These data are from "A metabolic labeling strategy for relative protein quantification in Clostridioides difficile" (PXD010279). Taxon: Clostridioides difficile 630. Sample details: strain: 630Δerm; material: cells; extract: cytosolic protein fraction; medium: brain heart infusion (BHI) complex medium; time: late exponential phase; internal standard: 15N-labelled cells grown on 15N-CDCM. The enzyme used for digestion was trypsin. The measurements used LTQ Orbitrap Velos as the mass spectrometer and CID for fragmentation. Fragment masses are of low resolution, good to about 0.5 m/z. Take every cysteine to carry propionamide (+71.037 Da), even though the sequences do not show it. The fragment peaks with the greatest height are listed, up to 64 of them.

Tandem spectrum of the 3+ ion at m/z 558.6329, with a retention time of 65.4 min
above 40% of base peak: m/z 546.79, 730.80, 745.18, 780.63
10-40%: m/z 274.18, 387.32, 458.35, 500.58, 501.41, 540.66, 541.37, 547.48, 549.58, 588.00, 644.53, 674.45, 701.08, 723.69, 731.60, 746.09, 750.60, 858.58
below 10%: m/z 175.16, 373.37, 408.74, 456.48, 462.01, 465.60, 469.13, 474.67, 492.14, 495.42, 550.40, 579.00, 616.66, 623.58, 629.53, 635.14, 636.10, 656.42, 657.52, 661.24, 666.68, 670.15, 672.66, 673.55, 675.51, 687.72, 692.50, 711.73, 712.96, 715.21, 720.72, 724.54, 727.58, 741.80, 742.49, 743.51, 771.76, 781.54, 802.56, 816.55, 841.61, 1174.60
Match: FSTPLQAADNELLVR
Certainty: 0.99
Competing matches: none
Precursor error: -0.9 ppm
Share of listed intensity explained: 31%
Protein match: glutamine synthetase (glnA, Q18BL0)
Species: Clostridioides difficile
Stretches of unproven order: F1-S2, P4-Q6, D9-N10
Identified fragments: b14(2+) 750.60, y4 500.58, b13(2+) 701.08, b11(2+) 588.00, b12(2+) 644.53, b6 674.45, y3 387.32, y7 858.58, y2 274.18, b7(2+) 373.37, y9-H2O(2+) 492.14, y12(2+) 670.15, y8(2+) 465.60, y13(2+) 720.72, b6-H2O 656.42, y5 629.53, b8(2+) 408.74, b11-H2O(2+) 579.00, y1 175.16, b8 816.55, b6 isotope 675.51, y8-H2O(2+) 456.48, b11 1174.60